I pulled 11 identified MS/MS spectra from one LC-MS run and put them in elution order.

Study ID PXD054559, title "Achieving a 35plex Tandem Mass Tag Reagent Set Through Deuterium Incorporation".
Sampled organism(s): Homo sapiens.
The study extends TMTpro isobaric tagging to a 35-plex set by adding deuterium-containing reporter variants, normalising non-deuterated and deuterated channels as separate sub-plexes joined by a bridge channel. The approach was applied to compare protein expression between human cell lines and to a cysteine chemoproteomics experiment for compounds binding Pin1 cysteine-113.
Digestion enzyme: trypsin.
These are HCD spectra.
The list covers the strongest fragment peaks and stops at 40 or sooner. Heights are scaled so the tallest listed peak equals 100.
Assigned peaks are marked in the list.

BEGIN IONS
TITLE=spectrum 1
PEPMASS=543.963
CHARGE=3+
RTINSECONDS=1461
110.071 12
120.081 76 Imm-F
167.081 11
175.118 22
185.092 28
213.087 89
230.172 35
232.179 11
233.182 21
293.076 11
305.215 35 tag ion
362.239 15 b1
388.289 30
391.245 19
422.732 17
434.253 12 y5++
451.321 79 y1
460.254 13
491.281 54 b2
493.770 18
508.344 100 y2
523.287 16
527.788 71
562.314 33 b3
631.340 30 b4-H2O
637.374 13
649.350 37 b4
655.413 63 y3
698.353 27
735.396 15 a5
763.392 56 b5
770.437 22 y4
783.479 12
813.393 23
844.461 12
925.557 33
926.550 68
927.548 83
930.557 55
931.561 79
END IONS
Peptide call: (tmtpro)-GEASNPDFGK(tmtpro)
Certainty: 0.99
Modified residues: a TMTpro tag on the N-terminus and a TMTpro tag on K10

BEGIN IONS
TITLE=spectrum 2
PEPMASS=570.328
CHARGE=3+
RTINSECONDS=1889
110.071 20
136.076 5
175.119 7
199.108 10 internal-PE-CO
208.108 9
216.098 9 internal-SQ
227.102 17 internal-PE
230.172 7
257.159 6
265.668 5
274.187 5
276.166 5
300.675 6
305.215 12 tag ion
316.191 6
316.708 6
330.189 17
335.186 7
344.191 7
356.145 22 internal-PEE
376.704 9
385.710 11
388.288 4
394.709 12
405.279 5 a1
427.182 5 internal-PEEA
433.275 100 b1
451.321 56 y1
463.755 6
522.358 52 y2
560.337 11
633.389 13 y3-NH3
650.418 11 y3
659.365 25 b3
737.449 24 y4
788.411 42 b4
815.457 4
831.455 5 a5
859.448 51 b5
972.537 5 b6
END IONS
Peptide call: (tmtpro)-QPEEALSQAK(tmtpro)
Certainty: 0.99
Modified residues: a TMTpro tag on the N-terminus and a TMTpro tag on K10

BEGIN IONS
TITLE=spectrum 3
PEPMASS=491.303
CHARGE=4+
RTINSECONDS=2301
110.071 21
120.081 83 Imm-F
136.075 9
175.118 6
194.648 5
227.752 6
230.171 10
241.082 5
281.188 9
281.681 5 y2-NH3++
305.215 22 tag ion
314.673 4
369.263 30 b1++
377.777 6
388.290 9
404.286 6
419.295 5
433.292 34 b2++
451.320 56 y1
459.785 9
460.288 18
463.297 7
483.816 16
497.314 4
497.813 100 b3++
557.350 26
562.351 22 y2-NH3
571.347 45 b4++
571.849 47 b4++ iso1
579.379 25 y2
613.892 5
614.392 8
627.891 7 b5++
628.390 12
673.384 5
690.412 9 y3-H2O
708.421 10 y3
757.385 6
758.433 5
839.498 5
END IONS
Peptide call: (tmtpro)-K(tmtpro)QEFLEQK(tmtpro)
Certainty: 0.99
Modified residues: a TMTpro tag on the N-terminus, a TMTpro tag on K1 and a TMTpro tag on K8

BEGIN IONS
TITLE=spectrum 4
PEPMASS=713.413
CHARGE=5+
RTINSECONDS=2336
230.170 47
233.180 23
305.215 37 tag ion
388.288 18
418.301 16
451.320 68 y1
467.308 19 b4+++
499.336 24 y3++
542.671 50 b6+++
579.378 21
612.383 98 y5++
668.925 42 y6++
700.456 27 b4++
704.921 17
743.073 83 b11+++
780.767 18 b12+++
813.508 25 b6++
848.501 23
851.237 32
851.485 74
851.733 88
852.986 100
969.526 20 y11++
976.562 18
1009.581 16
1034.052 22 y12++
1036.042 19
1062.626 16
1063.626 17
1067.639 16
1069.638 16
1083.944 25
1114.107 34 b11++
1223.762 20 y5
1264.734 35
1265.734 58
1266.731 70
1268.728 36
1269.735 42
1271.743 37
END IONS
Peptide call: (tmtpro)-K(tmtpro)ETK(tmtpro)PEPMEEDLPENK(tmtpro)K(tmtpro)
Certainty: 0.90
Modified residues: a TMTpro tag on the N-terminus, a TMTpro tag on K1, a TMTpro tag on K4, a TMTpro tag on K16 and a TMTpro tag on K17

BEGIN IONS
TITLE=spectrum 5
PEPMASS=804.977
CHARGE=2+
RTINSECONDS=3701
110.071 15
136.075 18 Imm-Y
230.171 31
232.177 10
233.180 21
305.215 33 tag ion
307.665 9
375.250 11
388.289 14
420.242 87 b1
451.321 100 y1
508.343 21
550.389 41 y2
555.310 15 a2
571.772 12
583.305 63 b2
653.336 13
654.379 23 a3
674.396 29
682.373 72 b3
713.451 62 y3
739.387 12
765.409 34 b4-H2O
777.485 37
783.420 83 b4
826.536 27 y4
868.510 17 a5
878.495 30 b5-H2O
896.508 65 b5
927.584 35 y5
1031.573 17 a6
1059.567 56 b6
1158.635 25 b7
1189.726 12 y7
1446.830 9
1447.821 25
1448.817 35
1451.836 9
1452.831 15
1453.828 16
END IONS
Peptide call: (tmtpro)-DYVTLYVK(tmtpro)
Certainty: 0.99
Modified residues: a TMTpro tag on the N-terminus and a TMTpro tag on K8

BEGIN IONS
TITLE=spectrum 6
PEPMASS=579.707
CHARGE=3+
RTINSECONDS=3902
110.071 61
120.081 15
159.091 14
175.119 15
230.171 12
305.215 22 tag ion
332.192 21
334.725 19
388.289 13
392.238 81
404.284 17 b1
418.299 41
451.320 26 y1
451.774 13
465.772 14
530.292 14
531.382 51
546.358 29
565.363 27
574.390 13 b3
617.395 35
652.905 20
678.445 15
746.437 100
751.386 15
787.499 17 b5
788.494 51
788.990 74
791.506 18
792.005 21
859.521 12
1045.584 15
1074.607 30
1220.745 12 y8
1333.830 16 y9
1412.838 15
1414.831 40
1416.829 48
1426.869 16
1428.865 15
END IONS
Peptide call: (tmtpro)-VLGVNVMLRK(tmtpro)
Certainty: 0.90
Modified residues: a TMTpro tag on the N-terminus and a TMTpro tag on K10

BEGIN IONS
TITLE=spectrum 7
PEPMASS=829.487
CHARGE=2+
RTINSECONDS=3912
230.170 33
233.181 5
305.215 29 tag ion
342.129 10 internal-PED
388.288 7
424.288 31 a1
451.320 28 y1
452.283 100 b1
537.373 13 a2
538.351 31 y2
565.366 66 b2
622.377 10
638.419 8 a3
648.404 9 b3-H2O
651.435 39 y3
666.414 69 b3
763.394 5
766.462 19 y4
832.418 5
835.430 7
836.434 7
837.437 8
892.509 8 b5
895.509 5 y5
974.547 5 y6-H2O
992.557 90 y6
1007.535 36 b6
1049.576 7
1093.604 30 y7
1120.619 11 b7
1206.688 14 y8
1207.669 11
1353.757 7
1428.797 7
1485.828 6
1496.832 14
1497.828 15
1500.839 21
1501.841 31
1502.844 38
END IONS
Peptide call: (tmtpro)-FITPEDLSK(tmtpro)
Certainty: 0.99
Modified residues: a TMTpro tag on the N-terminus and a TMTpro tag on K9

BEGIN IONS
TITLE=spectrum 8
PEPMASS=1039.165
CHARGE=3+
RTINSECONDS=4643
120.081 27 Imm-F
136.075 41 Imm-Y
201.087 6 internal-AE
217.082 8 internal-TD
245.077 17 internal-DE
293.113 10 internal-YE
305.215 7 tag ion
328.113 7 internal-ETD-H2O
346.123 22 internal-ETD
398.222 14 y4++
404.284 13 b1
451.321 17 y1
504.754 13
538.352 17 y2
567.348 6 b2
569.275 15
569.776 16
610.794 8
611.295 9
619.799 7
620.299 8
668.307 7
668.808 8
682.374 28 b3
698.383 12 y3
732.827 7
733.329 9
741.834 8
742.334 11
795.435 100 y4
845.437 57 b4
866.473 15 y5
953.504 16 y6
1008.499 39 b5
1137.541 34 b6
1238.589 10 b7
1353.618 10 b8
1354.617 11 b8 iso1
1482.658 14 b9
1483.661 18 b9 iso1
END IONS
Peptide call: (tmtpro)-VYDYYETDEFAVAEYSAPC(cam)SK(tmtpro)
Certainty: 0.99
Modified residues: a TMTpro tag on the N-terminus, carbamidomethylation on C19 and a TMTpro tag on K21

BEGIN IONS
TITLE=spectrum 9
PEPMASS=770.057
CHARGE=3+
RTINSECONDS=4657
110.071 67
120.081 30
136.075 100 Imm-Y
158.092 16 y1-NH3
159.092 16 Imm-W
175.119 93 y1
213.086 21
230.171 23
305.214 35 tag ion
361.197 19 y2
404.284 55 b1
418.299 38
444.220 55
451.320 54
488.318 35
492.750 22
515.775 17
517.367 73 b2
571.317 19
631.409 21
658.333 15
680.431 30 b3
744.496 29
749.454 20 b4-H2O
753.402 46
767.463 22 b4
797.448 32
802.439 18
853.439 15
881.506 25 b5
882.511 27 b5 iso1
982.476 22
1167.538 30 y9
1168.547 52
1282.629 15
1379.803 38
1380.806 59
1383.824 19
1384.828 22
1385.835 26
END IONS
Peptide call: (tmtpro)-VLYSNM(ox)LGEENTYLWR
Certainty: 0.99
Modified residues: a TMTpro tag on the N-terminus and oxidation on M6

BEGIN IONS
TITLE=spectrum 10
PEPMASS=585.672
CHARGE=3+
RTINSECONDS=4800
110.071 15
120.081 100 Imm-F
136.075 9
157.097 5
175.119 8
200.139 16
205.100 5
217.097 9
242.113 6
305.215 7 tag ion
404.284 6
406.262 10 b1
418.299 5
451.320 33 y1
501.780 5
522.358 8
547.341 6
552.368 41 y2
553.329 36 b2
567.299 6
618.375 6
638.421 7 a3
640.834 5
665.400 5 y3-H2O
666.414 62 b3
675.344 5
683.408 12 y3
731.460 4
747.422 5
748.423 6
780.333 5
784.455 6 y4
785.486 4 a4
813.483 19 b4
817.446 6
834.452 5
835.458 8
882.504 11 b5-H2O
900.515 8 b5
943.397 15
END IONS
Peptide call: (tmtpro)-TFLFSATMTK(tmtpro)
Certainty: 0.99
Modified residues: a TMTpro tag on the N-terminus and a TMTpro tag on K10

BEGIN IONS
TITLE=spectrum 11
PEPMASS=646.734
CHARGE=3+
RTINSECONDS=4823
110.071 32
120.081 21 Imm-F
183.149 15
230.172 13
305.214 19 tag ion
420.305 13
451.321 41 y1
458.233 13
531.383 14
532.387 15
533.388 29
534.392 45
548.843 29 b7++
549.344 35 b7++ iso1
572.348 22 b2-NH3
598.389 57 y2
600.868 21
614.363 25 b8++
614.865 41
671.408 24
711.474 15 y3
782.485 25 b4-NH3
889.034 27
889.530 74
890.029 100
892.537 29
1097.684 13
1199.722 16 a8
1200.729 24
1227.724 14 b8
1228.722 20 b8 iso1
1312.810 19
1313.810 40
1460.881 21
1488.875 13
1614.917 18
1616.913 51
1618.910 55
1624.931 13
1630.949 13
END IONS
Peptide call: (tmtpro)-QRPIPLSMIFK(tmtpro)
Certainty: 0.90
Modified residues: a TMTpro tag on the N-terminus and a TMTpro tag on K11